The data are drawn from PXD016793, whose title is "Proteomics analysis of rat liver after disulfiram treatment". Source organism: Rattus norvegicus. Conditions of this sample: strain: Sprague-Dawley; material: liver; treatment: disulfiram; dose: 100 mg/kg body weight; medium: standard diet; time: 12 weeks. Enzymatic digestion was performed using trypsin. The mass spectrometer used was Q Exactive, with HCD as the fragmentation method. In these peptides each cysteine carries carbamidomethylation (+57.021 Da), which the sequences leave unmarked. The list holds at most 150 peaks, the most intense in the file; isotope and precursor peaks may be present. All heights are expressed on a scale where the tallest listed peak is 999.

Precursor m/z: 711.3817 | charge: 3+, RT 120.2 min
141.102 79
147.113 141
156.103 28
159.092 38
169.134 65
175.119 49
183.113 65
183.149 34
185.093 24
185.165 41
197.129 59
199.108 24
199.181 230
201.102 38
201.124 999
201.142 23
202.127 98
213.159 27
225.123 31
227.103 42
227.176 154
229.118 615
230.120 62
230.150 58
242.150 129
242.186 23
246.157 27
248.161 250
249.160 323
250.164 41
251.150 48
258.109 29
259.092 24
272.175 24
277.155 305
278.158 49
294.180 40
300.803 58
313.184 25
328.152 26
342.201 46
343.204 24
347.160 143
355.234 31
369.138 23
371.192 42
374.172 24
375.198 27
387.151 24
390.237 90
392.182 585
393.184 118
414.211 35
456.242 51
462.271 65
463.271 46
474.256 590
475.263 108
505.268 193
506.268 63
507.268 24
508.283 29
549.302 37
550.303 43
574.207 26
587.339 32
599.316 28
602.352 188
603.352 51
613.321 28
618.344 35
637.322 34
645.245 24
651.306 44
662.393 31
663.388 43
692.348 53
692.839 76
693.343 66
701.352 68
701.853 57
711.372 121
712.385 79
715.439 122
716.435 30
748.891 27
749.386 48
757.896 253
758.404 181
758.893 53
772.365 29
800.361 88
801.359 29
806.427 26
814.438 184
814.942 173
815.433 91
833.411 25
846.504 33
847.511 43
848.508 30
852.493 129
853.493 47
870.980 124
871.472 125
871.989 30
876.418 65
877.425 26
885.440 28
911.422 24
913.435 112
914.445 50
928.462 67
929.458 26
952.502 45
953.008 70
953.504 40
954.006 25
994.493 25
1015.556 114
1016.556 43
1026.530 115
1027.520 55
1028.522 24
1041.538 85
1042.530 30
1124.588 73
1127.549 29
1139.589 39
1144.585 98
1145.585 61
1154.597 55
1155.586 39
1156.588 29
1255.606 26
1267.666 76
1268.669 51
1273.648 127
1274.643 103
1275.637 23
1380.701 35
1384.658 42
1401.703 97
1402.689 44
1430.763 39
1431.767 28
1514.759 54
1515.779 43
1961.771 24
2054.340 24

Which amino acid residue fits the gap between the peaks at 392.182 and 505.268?
A gap of 113.086 fits leucine or isoleucine (L/I), residue mass 113.084.

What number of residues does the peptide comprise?
17 amino acid residues.

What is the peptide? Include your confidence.
DLYLILQEEYHLKPETK - almost certain, 99%

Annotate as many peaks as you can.
201.124: a2, 229.118: b2, 474.256: y4, 392.182: b3, 249.160: int(LY-CO), 277.155: int(LY), 757.896: y12(2+), 248.161: y2, 199.181: int(LI-CO), 505.268: b4, 602.352: y5, 814.438: y13(2+), 758.404: y12(2+) isotope, 814.942: y13(2+) isotope, 227.176: int(LI), 147.113: y1, 852.493: y7, 242.150: int(LQ), 1273.648: y10, 870.980: y14(2+), 715.439: y6, 393.184: b3 isotope, 1015.556: y8, 475.263: y4 isotope, 1274.643: y10 isotope, 202.127: a2 isotope, 1401.703: y11, 390.237: int(LYL), 692.839: y11-NH3(2+), 953.008: y15(2+) isotope, 701.352: y11(2+), 693.343: y11-NH3(2+) isotope, 506.268: b4 isotope, 230.120: b2 isotope, 230.150: y2-H2O, 701.853: y11(2+) isotope, 692.348: y11-H2O(2+), 456.242: y4-H2O, 603.352: y5 isotope, 278.158: int(LY) isotope, 251.150: int(HL), 749.386: y12-NH3(2+), 853.493: y7 isotope, 952.502: y15(2+), 1016.556: y8 isotope, 227.103: int(PE), 371.192: int(LQE), 250.164: int(LY-CO) isotope, 953.504: y15(2+) 2nd isotope, 618.344: b5, 414.211: int(YHL), 637.322: y10(2+), 355.234: int(ILQ), 716.435: y6 isotope, 258.109: int(QE), 508.283: y8(2+), 748.891: y12-H2O(2+), 328.152: int(PET), 954.006: y15(2+) 3rd isotope, 374.172: b3-H2O, 507.268: b4 2nd isotope, 199.108: int(PE-CO), 387.151: int(QEE), 259.092: int(EE), 369.138: int(QEE-H2O), 1275.637: y10 2nd isotope, 242.186: int(LK)

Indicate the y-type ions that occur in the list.
y1, y2, y4, y5, y6, y7, y8, y10, y11, y12, y13, y14 and y15.